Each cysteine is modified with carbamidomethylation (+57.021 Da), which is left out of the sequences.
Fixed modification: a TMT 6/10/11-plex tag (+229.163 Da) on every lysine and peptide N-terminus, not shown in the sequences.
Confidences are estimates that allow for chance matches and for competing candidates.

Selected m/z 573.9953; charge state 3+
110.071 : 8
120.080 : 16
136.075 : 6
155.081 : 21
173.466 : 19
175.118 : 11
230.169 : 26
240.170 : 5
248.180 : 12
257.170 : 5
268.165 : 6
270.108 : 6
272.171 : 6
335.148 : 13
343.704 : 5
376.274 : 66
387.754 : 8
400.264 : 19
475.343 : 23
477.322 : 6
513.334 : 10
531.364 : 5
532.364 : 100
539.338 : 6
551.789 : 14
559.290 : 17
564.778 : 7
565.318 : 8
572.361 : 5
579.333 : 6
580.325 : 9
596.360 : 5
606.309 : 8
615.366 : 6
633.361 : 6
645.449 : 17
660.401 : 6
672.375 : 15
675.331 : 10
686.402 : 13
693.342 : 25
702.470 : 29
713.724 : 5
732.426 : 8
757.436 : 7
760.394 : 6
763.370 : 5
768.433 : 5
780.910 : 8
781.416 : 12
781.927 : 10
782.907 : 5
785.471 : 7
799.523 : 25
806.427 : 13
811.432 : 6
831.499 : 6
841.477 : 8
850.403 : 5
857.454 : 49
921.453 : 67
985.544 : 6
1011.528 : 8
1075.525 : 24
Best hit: AM[+15.9949]TGSLDPGLGVK, confident
Modified residues: oxidation on M2 | Calculated mass: 1718.9643 Da | Mass error: -0.1 ppm | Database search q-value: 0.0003 | From protein: Aminopeptidase-like protein (CTHT_0065300, G0SG74)
Fragment ions: 155.08 is internal PG | 230.17 is tag ion | 268.17 is internal PGL | 270.11 is internal DPG | 376.27 is y1 | 400.26 is y6(2+) | 475.34 is y2 | 532.36 is y3 | 606.31 is b4 | 645.45 is y4 | 675.33 is b5-18 | 693.34 is b5 | 702.47 is y5 | 799.52 is y6 | 806.43 is b6 | 857.45 is b7-64 | 921.45 is b7 | 1011.53 is b9-64 | 1075.53 is b9

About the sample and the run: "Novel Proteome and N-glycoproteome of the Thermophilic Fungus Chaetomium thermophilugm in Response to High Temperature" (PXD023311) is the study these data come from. Sample species: Thermochaetoides thermophila. Proteolysis was carried out with trypsin. The peptide ions were fragmented by HCD; the mass spectrometer was Q Exactive Plus.